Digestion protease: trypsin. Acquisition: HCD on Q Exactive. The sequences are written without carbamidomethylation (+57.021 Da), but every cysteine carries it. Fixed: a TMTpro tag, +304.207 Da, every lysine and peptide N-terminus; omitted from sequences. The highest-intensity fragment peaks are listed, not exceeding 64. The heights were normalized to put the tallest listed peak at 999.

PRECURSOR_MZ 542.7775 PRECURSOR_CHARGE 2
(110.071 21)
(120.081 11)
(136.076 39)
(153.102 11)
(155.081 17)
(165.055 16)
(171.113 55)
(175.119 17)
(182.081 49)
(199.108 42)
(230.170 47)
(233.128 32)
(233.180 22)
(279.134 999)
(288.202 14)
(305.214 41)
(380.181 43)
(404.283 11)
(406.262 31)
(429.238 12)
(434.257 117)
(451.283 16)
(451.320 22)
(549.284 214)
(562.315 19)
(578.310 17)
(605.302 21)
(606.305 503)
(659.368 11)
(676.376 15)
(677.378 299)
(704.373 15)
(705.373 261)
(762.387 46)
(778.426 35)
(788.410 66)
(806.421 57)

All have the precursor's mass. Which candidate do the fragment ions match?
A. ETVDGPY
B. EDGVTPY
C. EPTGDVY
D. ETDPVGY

Answer: B

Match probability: 99%
Marked peaks: 182.081 y1; 279.134 y2; 380.181 y3; 434.257 b1; 549.284 b2; 606.305 b3; 705.373 b4; 806.421 b5; 788.410 b5-H2O; 406.262 a1; 578.310 a3; 677.378 a4; 778.426 a5; 171.113 TP-CO internal; 199.108 TP internal; 136.076 Imm-Y; 305.214 tag ion